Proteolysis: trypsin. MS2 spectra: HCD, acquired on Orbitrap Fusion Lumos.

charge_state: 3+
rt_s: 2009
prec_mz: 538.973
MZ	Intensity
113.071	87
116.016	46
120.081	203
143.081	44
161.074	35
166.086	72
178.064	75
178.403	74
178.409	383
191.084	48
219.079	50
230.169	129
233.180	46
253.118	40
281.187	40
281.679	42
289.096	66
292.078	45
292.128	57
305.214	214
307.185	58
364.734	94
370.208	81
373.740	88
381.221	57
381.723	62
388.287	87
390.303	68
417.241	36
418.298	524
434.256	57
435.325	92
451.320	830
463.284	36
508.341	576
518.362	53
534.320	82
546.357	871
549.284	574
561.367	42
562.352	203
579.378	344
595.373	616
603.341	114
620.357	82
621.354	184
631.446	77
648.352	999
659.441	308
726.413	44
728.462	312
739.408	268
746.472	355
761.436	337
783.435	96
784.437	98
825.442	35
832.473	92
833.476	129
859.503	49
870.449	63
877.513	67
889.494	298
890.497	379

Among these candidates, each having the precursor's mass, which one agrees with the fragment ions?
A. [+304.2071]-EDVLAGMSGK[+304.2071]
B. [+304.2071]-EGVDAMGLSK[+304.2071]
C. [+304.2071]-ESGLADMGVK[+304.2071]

A

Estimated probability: 99%
Peak labels: tag ion (305.214); b1 (434.256); y1 (451.320); y2 (508.341); b2 (549.284); y3 (595.373); a3 (620.357); b3 (648.352); y4 (726.413); b4 (761.436); y5 (783.435); y5 M+1 (784.437); b5 (832.473); b6 (889.494)